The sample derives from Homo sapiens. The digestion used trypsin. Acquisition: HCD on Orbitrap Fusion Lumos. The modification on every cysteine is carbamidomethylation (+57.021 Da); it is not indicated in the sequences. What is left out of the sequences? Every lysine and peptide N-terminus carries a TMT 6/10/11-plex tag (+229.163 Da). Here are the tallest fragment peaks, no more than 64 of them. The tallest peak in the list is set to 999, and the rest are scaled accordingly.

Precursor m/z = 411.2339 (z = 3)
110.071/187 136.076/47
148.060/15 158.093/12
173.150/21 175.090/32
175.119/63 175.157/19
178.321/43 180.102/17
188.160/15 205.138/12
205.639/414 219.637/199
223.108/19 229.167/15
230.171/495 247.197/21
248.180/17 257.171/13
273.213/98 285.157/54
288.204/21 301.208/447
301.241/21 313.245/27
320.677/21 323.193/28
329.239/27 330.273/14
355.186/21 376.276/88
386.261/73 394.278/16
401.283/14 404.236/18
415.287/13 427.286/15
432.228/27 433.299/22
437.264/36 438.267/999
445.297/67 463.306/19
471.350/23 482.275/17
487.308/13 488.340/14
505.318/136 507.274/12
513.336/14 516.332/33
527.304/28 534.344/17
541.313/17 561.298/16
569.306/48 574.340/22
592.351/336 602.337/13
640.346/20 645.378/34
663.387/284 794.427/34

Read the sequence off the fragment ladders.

Taking the precursor at m/z 411.2339 with its charge of 3+, we get a neutral mass of 1230.680 Da.

y ladder from the C-terminus, baseline water + proton = 19.018:
y1 148.060: +129.042 = E
y2 505.318: +357.258 = K(+229.16)
y3 592.351: +87.033 = S
y4 663.387: +71.036 = A
y5 794.427: +131.040 = M
Step from the last y ion to MH+: 437.26 = a gap (could be A + H, after taking off the terminal +229.16, in either order)

b ladder (N-terminus first), start = proton (1.007):
b1 301.208: +300.201 = A with the terminal +229.16
b2 438.267: +137.059 = H
b3 569.306: +131.039 = M
b4 640.346: +71.040 = A
Whole peptide (MH+, less water) minus the last b ion: 573.33 = unidentified residues

The peptide in the match is AHMASKE, at 1230.680 Da by calculation.

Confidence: secure, 99%
Assignments: 110.07 -> imm. H, 148.06 -> y1, 219.64 -> b2++, 230.17 -> tag ion, 273.21 -> a1, 285.16 -> b3++, 301.21 -> b1, 320.68 -> b4++, 323.19 -> y4-H2O++, 355.19 -> b5-H2O++, 427.29 -> internal SK-H2O, 438.27 -> b2, 445.30 -> internal SK, 487.31 -> y2-H2O, 505.32 -> y2, 516.33 -> internal ASK, 541.31 -> a3, 569.31 -> b3, 574.34 -> y3-H2O, 592.35 -> y3, 640.35 -> b4, 645.38 -> y4-H2O, 663.39 -> y4, 794.43 -> y5